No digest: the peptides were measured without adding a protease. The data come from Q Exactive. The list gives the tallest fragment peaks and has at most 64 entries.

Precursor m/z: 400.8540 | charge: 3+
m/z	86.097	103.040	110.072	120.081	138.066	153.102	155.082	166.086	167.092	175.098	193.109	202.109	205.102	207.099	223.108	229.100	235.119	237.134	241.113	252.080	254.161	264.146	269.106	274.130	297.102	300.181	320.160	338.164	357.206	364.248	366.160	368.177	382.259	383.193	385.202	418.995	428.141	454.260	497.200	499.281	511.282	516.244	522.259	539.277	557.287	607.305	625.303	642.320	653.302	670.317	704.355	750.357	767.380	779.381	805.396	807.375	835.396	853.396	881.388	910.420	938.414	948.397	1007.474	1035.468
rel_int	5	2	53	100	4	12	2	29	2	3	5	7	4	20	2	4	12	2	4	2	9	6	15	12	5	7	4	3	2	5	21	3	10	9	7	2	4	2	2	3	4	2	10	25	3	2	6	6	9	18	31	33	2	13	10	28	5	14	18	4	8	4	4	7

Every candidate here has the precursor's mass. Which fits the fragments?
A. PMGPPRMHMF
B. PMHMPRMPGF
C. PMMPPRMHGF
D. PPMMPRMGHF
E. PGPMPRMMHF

Answer: B
Matched b and y ions: 4 for A, 12 for B, 4 for C, 2 for D and 4 for E.

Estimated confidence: 0.99
Ions assigned:
mz,ion
110.072,Imm-H
120.081,Imm-F
155.082,int(PG)
166.086,y1
167.092,y1 M+1
223.108,y2
229.100,b2
241.113,int(MH-CO)
254.161,int(PR)
269.106,int(MH)
320.160,y3
338.164,a3
366.160,b3
385.202,int(MPR)
497.200,b4
516.244,int(MPRM)
522.259,int(HMPR)
539.277,int(PRMPG)
607.305,y5
704.355,y6
750.357,b6
835.396,y7
853.396,a7
881.388,b7
1007.474,a9
1035.468,b9